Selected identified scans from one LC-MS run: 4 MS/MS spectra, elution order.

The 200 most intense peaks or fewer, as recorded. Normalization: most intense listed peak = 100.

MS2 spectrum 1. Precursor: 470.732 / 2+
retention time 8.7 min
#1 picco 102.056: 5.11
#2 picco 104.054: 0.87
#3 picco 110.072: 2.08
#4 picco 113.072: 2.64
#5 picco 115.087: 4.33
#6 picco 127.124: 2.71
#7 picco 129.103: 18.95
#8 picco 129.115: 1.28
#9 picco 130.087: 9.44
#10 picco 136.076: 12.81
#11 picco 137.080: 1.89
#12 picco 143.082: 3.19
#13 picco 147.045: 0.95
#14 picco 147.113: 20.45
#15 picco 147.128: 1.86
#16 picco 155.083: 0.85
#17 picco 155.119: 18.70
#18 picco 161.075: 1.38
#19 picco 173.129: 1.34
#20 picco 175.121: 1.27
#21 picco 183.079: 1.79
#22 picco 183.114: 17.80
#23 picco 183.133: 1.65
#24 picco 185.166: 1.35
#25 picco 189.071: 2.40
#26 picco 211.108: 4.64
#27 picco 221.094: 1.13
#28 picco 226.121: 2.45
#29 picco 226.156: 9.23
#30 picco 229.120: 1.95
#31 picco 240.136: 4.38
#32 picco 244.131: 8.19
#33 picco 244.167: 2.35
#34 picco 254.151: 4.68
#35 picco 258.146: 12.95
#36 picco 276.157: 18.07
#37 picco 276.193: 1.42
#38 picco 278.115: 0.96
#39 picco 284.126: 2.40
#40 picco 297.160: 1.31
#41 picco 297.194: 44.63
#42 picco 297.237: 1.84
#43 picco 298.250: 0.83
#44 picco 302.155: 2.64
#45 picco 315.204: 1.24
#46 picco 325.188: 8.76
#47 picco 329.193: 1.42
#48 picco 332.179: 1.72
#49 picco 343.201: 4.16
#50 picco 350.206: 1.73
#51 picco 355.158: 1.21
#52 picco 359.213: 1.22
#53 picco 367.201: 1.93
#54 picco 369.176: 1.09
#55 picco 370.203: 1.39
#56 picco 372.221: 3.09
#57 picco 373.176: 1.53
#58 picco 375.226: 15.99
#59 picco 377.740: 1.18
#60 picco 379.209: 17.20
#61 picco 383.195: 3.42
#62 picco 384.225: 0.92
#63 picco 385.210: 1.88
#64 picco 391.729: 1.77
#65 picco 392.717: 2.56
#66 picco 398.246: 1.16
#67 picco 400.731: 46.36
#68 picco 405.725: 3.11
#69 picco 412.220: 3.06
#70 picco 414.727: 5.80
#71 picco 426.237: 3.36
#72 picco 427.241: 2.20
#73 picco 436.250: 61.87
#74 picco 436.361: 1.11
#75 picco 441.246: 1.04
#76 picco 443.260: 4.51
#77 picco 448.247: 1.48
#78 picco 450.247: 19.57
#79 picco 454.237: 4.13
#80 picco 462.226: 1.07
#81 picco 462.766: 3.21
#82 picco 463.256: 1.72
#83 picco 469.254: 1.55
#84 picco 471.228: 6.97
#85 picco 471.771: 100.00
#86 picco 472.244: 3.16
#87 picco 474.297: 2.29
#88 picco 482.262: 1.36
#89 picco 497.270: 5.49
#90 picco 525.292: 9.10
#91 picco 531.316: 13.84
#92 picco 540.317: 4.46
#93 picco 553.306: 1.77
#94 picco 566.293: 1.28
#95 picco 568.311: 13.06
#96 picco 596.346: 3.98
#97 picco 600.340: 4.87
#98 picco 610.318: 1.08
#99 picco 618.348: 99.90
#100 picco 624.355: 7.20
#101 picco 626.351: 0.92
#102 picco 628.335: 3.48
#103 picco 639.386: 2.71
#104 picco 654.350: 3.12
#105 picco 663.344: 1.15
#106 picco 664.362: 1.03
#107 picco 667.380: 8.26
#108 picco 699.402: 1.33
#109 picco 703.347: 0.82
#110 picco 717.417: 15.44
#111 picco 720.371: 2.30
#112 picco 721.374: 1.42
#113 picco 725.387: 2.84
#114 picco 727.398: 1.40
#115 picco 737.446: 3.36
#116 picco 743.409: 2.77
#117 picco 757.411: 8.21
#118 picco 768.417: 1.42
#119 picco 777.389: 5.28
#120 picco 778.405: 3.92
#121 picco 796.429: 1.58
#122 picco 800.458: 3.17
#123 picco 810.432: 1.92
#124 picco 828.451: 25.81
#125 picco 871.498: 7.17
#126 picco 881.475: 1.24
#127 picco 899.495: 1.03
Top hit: YGGPAQYGK
Reliability: fairly high
Lower-ranked matches: n/a
Modified residues: none
Bonds covered: 6 of 8
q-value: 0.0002
Identified fragments: 129.103 y1-H2O, 130.087 y1-NH3, 136.076 imm(Y), 137.080 imm(Y) iso1, 147.113 y1, 221.094 b2, 278.115 b3, 332.179 y6++, 367.201 y3, 462.226 precursor-NH3++, 566.293 y5, 663.344 y6, 703.347 y7-NH3, 720.371 y7, 721.374 y7 iso1, 777.389 y8

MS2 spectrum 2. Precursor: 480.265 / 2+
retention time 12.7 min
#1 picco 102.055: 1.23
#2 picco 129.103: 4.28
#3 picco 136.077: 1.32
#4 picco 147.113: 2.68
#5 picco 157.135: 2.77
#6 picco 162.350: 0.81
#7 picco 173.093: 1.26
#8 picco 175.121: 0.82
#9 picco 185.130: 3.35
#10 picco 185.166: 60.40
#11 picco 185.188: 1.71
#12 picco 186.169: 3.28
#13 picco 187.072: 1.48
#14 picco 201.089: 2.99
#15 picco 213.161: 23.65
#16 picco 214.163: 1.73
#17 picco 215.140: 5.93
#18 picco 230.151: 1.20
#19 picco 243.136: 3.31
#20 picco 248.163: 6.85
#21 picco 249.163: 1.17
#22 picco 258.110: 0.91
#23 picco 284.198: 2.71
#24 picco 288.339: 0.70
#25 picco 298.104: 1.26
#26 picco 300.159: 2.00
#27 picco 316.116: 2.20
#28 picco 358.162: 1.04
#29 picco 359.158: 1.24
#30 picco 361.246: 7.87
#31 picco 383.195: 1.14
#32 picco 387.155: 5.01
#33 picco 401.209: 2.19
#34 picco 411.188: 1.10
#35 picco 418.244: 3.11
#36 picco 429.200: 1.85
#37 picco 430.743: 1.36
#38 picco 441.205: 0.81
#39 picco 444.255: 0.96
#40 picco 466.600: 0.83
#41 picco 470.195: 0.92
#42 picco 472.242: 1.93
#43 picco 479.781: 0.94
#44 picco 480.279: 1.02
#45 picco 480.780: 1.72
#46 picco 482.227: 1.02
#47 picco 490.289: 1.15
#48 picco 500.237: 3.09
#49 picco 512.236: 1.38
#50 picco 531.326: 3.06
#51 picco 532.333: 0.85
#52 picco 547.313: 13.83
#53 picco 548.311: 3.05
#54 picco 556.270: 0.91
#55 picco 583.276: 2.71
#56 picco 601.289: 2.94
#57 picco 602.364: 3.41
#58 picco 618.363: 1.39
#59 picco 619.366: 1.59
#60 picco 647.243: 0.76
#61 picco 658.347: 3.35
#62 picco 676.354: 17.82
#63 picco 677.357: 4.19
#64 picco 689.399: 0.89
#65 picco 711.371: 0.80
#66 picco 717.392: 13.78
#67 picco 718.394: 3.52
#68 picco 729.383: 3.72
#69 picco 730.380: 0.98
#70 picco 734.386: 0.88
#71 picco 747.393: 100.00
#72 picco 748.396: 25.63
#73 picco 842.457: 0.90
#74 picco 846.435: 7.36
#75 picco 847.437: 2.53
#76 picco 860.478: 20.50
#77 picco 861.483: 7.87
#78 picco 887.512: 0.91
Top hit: IEDALAATR
Reliability: fairly high
Lower-ranked matches: n/a
Modified residues: none
Bonds covered: 6 of 8
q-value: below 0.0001
Identified fragments: 102.055 imm(E), 175.121 y1, 215.140 a2, 243.136 b2, 358.162 b3, 411.188 b4-H2O, 418.244 y4, 429.200 b4, 531.326 y5, 532.333 y5 iso1, 602.364 y6, 717.392 y7, 718.394 y7 iso1, 846.435 y8, 847.437 y8 iso1
Looks chimeric with: VLAEGELTK/2 at m/z 480.28, with 147.113 y1, 213.161 b2, 248.163 y2, 284.198 b3, 361.246 y3, 490.289 y4, 547.313 y5, 676.354 y6, 747.393 y7, 860.478 y8

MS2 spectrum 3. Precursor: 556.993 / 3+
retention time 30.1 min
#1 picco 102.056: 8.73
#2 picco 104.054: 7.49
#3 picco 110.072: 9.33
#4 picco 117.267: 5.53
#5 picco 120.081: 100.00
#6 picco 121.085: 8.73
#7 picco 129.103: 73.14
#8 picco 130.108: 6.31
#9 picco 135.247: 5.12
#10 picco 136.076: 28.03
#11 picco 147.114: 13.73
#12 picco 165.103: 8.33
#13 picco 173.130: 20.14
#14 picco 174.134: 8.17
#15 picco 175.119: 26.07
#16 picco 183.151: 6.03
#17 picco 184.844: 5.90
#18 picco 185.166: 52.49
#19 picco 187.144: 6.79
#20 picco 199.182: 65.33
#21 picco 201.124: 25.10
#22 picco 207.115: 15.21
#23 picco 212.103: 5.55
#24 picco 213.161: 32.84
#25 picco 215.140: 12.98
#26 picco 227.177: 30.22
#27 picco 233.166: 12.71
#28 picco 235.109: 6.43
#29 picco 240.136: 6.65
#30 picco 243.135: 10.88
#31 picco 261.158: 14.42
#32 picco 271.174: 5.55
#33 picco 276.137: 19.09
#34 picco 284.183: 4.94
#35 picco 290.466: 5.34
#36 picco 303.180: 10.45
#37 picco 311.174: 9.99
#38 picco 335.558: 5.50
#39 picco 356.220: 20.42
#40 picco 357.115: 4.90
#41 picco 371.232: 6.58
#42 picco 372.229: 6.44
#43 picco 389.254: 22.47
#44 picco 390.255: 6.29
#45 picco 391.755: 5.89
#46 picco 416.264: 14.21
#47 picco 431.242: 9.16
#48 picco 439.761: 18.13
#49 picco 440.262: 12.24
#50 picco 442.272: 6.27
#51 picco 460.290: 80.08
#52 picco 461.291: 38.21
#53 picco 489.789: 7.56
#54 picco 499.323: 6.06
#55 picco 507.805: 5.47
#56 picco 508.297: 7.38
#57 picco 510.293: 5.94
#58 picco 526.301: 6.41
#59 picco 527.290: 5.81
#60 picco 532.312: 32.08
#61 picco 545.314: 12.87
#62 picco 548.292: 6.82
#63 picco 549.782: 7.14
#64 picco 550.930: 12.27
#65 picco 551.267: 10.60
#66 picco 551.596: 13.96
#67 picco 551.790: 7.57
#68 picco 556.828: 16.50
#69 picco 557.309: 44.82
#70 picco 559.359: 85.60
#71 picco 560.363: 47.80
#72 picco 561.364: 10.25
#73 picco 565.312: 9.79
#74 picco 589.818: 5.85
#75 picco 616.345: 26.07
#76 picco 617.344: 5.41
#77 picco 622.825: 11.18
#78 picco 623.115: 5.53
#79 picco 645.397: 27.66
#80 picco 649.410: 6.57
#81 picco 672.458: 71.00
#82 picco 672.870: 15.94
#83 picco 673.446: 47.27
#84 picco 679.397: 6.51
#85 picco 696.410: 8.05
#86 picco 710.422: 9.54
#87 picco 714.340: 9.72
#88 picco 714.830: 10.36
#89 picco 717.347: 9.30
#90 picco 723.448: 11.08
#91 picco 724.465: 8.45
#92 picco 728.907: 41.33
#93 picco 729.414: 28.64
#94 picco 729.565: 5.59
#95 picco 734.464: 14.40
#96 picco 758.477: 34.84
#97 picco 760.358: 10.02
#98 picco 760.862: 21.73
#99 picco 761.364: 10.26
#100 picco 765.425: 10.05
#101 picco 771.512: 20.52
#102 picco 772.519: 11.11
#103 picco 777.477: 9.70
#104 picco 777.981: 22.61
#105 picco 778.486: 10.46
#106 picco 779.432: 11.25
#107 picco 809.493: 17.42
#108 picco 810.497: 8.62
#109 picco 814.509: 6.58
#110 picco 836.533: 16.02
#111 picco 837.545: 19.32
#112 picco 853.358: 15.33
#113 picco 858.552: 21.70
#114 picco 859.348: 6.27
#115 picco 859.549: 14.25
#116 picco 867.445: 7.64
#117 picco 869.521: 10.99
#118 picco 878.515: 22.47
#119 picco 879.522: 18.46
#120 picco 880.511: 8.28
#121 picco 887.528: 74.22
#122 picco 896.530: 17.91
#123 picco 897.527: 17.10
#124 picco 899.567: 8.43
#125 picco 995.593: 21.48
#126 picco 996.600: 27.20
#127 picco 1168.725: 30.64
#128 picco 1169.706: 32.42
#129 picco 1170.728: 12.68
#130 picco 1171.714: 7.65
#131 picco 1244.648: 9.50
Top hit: VLLVDDEAGLRELVK
Reliability: fairly high
Lower-ranked matches: n/a
Modified residues: none
Bonds covered: 6 of 14
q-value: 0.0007
Identified fragments: 102.056 imm(E), 129.103 y1-H2O, 130.108 y1-H2O iso1, 147.114 y1, 185.166 a2, 213.161 b2, 507.805 y9++, 565.312 y10++, 622.825 y11++, 728.907 y13++, 729.414 y13++ iso1, 814.509 y7, 996.600 y9-H2O, 1244.648 y11
Looks chimeric with: LSGLKPNVSVLVATIR/3 at m/z 556.35, with 175.119 y1, 201.124 b2, 460.290 y4, 499.323 b5, 559.359 y5, 710.422 b7, 771.512 y7, 809.493 b8, 995.593 b10

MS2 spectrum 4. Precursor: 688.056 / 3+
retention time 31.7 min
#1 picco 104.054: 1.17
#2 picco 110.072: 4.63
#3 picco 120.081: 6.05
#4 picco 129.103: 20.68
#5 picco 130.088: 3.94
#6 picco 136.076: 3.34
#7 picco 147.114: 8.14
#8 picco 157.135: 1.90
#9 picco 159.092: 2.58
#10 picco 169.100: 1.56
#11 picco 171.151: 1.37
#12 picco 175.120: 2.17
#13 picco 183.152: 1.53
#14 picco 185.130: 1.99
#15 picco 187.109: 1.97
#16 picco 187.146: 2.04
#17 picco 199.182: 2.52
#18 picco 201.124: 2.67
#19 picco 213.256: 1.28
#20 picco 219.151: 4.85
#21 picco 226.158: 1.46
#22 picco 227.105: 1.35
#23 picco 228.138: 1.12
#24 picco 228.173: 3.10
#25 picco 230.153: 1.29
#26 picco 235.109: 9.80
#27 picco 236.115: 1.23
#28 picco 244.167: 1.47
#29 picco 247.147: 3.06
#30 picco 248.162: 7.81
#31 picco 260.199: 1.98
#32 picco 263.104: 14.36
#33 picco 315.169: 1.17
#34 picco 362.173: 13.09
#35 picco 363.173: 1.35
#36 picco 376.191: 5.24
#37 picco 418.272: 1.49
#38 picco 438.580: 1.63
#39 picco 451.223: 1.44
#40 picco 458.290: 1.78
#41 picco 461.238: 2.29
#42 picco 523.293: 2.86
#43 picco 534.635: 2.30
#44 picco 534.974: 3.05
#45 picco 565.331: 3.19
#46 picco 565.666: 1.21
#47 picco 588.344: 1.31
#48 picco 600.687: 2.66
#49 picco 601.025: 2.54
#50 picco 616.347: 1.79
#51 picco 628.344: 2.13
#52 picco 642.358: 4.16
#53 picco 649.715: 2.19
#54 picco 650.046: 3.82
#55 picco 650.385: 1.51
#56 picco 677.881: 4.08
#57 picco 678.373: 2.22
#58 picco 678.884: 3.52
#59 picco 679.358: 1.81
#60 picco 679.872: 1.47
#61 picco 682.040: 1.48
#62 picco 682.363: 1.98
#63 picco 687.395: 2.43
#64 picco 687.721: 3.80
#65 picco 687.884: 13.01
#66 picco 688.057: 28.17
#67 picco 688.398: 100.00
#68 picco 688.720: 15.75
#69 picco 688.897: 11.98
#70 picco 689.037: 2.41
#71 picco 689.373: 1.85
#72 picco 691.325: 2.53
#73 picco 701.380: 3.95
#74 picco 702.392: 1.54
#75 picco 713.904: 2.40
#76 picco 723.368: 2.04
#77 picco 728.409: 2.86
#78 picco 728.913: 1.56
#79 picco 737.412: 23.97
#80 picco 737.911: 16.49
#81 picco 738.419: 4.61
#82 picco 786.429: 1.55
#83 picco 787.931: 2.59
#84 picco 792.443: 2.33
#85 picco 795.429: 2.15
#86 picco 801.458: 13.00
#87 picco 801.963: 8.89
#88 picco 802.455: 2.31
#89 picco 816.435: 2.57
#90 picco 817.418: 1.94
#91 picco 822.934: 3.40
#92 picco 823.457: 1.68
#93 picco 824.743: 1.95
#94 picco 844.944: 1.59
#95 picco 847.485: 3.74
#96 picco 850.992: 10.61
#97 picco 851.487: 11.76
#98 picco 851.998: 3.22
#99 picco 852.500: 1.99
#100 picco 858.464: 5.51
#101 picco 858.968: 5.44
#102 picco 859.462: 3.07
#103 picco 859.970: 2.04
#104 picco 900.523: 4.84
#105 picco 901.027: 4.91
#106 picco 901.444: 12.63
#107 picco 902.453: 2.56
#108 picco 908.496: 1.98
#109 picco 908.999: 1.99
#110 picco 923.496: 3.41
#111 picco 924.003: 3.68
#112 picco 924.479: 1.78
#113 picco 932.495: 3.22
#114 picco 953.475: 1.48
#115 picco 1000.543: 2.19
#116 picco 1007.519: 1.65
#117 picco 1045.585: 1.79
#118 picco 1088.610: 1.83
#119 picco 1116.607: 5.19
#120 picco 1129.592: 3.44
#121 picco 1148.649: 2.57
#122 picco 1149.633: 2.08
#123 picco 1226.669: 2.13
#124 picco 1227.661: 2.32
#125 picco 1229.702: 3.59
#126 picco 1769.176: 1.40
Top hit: DFVVKPFQADRVIEAVTK
Reliability: high
Lower-ranked matches: n/a
Modified residues: none
Bonds covered: 10 of 17
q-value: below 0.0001
Identified fragments: 120.081 imm(F), 129.103 y1-H2O, 130.088 y1-NH3, 147.114 y1, 201.124 y4-NH3++, 219.151 FV-CO internal, 226.158 KP internal, 228.173 VK internal, 230.153 y2-H2O, 235.109 a2, 236.115 a2 iso1, 247.147 FV internal, 248.162 y2, 263.104 b2, 362.173 b3, 363.173 b3 iso1, 418.272 y4, 458.290 y8++, 461.238 b4, 600.687 y16+++, 601.025 y16+++ iso1, 679.872 y12-H2O++, 682.040 precursor-H2O+++, 688.057 precursor+++, 728.409 y13-H2O++, 728.913 y13-H2O++ iso1, 737.412 y13++, 737.911 y13++ iso1, 738.419 y13++ iso2, 792.443 y14-H2O++, 801.458 y14++, 801.963 y14++ iso1, 816.435 b7-NH3, 822.934 b14++, 850.992 y15++, 851.487 y15++ iso1, 858.464 b15++, 858.968 b15++ iso1, 859.462 b15++ iso2, 859.970 b15++ iso3, 900.523 y16++, 901.027 y16++ iso1, 1229.702 y11

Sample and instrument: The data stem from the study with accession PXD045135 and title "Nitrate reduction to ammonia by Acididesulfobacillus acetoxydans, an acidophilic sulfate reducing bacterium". Sample species: Acididesulfobacillus acetoxydans. Recorded for this sample: strain: DSM 29876; material: cells; medium: anoxic basal medium with glycerol and yeast extract; time: mid-exponential phase; treatment: nitrate as electron acceptor (20 mM nitrate). The peptides result from digestion with trypsin. The peptide ions were fragmented by HCD; the mass spectrometer was Orbitrap Exploris 480.